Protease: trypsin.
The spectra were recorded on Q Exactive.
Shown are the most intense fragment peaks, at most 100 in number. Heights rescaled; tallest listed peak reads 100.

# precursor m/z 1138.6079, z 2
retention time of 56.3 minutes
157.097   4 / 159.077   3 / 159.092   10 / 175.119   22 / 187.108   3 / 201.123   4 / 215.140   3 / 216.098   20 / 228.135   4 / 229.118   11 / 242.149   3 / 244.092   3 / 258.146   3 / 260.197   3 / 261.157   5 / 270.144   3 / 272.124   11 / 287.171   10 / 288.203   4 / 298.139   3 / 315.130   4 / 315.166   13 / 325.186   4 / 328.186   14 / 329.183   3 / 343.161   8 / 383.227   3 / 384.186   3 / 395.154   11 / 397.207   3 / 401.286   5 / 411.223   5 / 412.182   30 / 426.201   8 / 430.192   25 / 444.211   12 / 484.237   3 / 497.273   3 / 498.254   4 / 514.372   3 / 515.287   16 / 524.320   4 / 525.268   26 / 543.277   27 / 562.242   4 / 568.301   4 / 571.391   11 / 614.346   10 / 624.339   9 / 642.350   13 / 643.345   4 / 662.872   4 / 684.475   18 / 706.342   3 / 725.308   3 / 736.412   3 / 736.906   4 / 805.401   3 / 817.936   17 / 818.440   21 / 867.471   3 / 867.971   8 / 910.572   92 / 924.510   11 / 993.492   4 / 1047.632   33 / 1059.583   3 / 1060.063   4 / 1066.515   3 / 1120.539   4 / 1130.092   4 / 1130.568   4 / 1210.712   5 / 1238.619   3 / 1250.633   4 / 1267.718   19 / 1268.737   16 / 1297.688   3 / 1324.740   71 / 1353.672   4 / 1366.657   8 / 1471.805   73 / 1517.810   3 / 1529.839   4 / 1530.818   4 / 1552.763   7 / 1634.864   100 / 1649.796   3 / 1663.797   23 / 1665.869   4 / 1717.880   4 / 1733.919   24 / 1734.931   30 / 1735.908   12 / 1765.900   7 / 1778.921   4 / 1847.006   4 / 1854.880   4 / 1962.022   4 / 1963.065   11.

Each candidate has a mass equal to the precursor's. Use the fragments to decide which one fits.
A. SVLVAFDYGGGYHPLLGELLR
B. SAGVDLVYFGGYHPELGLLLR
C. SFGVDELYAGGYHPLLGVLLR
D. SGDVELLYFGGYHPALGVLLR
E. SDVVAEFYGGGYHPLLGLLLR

Choose B, SAGVDLVYFGGYHPELGLLLR. Matched fragment ions of the b and y series: 12 for A, 30 for B, 3 for C, 3 for D and 6 for E.

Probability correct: 99%
Explained peaks: GV internal at 157.097, b_2 at 159.077, y_1 at 175.119, DL-CO internal at 201.123, b_3 at 216.098, AGV internal at 228.135, DL internal at 229.118, GVD internal at 272.124, a_4 at 287.171, y_2 at 288.203, b_4 at 315.166, VDL internal at 328.186, AGVD internal at 343.161, PELG internal at 397.207, y_3 at 401.286, b_5-H2O at 412.182, b_5 at 430.192, y_4 at 514.372, b_6-H2O at 525.268, b_6 at 543.277, y_5 at 571.391, b_7-H2O at 624.339, b_7 at 642.350, y_12++ at 662.872, y_6 at 684.475, y_13++ at 736.412, b_8 at 805.401, y_14++ at 817.936, y_14++ M+1 at 818.440, y_15++ at 867.471, y_8 at 910.572, y_9 at 1047.632, y_19++ at 1059.583, b_11 at 1066.515, precursor-NH3++ at 1130.092, y_10 at 1210.712, y_11 at 1267.718, y_12 at 1324.740, b_13 at 1366.657, y_13 at 1471.805, y_14 at 1634.864, y_15 at 1733.919, y_15 M+1 at 1734.931, y_16 at 1847.006, y_17 at 1962.022